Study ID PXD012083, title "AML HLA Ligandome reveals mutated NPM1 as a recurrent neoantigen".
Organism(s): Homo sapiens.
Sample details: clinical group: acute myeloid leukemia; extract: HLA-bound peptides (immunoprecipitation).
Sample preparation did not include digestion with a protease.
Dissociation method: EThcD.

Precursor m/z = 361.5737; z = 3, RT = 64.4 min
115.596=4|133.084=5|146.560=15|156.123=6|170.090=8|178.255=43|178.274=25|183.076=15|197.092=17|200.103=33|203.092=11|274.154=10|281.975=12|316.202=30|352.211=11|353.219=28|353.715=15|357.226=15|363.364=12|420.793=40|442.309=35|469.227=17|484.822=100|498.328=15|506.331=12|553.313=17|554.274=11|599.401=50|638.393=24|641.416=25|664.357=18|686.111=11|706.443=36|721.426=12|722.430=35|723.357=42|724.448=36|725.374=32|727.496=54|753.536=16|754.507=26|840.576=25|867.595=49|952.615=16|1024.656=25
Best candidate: AQLLRKIQL
Assignment confidence: 0.99
Protein match: 26S proteasome non-ATPase regulatory subunit 13 (PSMD13, Q9UNM6) | Position in protein: 266-274 | Measured neutral mass: 1081.699 Da
What each peak is: 183.076 = b(2)-NH3 | 200.103 = b(2) | 357.226 = z(3) | 420.793 = c(7)(2+) | 442.309 = y(7)(2+) | 484.822 = c(8)(2+) | 498.328 = z(8)(2+) | 506.331 = y(8)(2+) | 599.401 = c(5) | 641.416 = z(5) | 727.496 = c(6) | 754.507 = z(6) | 840.576 = c(7) | 867.595 = z(7)